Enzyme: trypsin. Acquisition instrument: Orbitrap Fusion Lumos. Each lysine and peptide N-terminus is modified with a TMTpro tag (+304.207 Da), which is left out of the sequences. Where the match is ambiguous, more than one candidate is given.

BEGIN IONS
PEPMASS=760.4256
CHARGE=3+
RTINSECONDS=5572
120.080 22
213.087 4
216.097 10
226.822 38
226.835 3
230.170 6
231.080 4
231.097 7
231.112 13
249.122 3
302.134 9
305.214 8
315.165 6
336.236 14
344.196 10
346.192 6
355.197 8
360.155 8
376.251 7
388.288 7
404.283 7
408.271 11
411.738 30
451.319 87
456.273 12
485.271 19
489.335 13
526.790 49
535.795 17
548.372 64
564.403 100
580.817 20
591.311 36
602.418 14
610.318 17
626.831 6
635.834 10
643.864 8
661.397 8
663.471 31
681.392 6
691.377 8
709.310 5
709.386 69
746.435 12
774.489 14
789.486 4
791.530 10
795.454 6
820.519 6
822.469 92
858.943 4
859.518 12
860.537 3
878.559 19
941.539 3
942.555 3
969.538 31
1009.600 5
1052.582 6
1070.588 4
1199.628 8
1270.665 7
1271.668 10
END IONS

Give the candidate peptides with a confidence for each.
1. MSSVLFTEAMSQVLK 0.99

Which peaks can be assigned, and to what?
120.080: immonium F
213.087: internal TE-H2O
216.097: internal SQ
231.097: internal TE
231.112: internal FT-H2O
249.122: internal FT
302.134: internal TEA
305.214: tag ion
315.165: internal SQV
451.319: y1
564.403: y2
610.318: b3
663.471: y3
681.392: a4
691.377: b4-H2O
709.386: b4
791.530: y4
822.469: b5
878.559: y5
941.539: a6
969.538: b6
1009.600: y6
1052.582: b7-H2O
1070.588: b7
1199.628: b8
1270.665: b9
1271.668: b9 iso1